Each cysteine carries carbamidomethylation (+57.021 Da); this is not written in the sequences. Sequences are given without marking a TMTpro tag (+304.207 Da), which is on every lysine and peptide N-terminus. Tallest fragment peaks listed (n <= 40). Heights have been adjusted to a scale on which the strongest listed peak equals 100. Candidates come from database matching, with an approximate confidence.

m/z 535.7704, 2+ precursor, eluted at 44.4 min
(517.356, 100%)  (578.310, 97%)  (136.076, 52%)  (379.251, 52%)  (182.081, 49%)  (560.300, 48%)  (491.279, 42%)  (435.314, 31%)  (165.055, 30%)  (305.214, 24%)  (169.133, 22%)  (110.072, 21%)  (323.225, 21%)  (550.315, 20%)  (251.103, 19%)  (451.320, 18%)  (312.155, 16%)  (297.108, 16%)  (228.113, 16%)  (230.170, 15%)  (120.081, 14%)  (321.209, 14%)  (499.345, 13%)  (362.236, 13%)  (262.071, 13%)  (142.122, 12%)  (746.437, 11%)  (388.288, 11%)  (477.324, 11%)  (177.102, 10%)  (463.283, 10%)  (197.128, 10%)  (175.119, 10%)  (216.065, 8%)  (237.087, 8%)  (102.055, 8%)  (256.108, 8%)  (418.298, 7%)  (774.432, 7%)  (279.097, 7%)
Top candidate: GESPVDY
Reliability: confident, 98%
Other contenders: nothing close
PTMs: only the fixed ones
Molecular formula: C41[13C]7H72N8[15N]2O17
Calculated mass: 1069.5252 Da
Precursor error: +0.9 ppm
Intensity explained: 46%
Cleavages seen: 5 of 6
Protein match: Protein disulfide-isomerase A6 (PDIA6, Q15084)
Residues: 246-252
Taxon: Homo sapiens
Neutral mass: 1069.526 Da
Peptide ends: one end was not made by the enzyme
Residues the ladder does not order: P4-V5
Marked peaks: [(578.310, "b3"), (136.076, "Imm-Y"), (182.081, "y1"), (560.300, "b3-H2O"), (491.279, "b2"), (305.214, "tag ion"), (550.315, "a3"), (312.155, "int. PVD"), (297.108, "y2"), (362.236, "b1"), (746.437, "a5"), (463.283, "a2"), (102.055, "Imm-E"), (774.432, "b5"), (279.097, "y2-H2O")]

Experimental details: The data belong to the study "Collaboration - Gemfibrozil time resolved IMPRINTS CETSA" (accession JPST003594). Origin (species): Homo sapiens. Sample conditions: strain: PC3; fraction: 17. The protein sample was treated with trypsin for digestion. Instrument: Q Exactive; fragmentation: HCD.